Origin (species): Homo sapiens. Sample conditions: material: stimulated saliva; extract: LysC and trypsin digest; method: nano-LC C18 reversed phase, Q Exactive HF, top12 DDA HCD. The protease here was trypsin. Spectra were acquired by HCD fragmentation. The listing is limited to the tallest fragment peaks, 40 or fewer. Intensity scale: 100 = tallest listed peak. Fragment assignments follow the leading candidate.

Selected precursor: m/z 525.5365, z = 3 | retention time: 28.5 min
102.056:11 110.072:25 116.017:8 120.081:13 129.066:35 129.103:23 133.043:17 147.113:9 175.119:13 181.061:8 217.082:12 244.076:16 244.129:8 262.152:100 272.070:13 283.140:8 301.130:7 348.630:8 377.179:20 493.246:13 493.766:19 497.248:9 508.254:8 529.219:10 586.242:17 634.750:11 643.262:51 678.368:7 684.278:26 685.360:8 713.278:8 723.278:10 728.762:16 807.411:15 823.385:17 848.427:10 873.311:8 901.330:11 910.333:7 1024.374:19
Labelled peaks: y1 +R = 175.119 | y2 +S = 262.152 | y3 +D = 377.179 | y5 +C[Carbamidomethyl]F = 684.278 | y7 +GC[Carbamidomethyl] = 901.330 | y8++ +R = 529.219 | y9++ +N = 586.242 | y10++ +N = 643.262 | y11++ +C[Carbamidomethyl] = 723.278 | y10-NH3++ = 634.750 | b2-H2O = 272.070 | b6-H2O = 713.278 | b7-H2O = 873.311 | a1 = 102.056 | Imm-F = 120.081 | Imm-C(cam) = 133.043
Candidate: EC[Carbamidomethyl]NNRGC[Carbamidomethyl]C[Carbamidomethyl]FDSR [99%]
PTMs: carbamidomethylation on C2, carbamidomethylation on C7 and carbamidomethylation on C8; Explained intensity: 52%; Cleavages seen: 9 of 11; Protein: Trefoil factor 3 (TFF3, Q07654); Position in protein: 51-62; Observed mass: 1573.588 Da